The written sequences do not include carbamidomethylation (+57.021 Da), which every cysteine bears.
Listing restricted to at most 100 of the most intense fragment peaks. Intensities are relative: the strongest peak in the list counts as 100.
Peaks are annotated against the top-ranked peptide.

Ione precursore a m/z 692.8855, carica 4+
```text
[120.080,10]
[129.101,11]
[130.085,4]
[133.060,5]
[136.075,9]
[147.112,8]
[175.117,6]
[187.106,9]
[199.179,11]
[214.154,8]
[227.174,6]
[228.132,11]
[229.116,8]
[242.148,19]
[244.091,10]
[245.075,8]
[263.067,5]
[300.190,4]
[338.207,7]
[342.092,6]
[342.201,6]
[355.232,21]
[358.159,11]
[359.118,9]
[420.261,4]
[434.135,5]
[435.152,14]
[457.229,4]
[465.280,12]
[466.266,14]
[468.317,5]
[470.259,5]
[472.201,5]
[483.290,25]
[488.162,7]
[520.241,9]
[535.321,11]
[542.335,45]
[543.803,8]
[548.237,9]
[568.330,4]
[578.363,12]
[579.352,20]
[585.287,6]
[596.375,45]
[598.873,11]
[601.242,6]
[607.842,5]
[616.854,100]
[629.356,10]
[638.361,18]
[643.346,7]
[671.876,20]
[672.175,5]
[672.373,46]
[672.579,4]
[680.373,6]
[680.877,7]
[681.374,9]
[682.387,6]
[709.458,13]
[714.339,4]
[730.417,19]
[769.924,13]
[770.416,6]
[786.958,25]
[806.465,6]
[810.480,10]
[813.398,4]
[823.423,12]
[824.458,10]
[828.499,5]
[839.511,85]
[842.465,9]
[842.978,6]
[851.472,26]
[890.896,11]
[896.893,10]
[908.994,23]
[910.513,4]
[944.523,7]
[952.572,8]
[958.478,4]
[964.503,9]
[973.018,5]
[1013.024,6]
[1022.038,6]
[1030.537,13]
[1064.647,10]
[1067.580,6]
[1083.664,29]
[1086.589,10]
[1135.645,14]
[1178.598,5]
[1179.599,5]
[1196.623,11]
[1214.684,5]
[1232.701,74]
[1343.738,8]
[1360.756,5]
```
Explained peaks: F immonium (120.080), y1-18 (129.101), y1-17 (130.085), Y immonium (136.075), y1 (147.112), int IL-28 (199.179), a2 (214.154), int IL (227.174), y5^3+ (228.132), int LD (229.116), b2 (242.148), int DQ (244.091), int DE (245.075), b3-17 (338.207), int ILD (342.201), b3 (355.232), int DEL (358.159), int DQD (359.118), y3-18 (420.261), int DELV (457.229), b4-18 (465.280), b4-17 (466.266), int ILQI (468.317), int QILD (470.259), int LDQD (472.201), b4 (483.290), int DQDE (488.162), y4 (535.321), y9^2+ (568.330), b5-18 (578.363), b5-17 (579.352), b5 (596.375), y10-18^2+ (607.842), y10^2+ (616.854), y11-18^2+ (671.876), y11-17^2+ (672.373), y11^2+ (680.877), y11^2+ 13C (681.374), y5 (682.387), b6 (709.458), y12^2+ (730.417), y13^2+ (786.958), b7-18 (806.465), y6 (810.480), y14-18^2+ (842.465), y14-17^2+ (842.978), y14^2+ (851.472), y15^2+ (908.994), y16-17^2+ (964.503), y16^2+ (973.018), y17-17^2+ (1022.038), y17^2+ (1030.537), b9 (1067.580), y9 (1135.645), b10-18 (1178.598), b10-17 (1179.599), b10 (1196.623), y10-18 (1214.684), y10 (1232.701), y11-17 (1343.738), y11 (1360.756)
What it could be: {"QILQILDQDELVQPPLDKFPYKK": 0.99}
Elemental formula: C129H206N30O37
Intensity explained: 66%
Protein match: SWI/SNF global transcription activator complex subunit SWP82 (SWP82, P43554)
Neutral mass: 2767.513 Da
Stretches of unproven order: Q1-I2, P15-D17, P20-K22

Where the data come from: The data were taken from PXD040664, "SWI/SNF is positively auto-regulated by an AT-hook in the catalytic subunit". Species sampled: Saccharomyces cerevisiae. Conditions of this sample: material: purified SWI/SNF complex bound to nucleosomes; treatment: BS3 crosslinking; dose: 115 uM BS3; time: 2 h crosslinking. The sample was digested using trypsin. Mass spectrometer: LTQ Orbitrap Elite. Fragmentation method: HCD.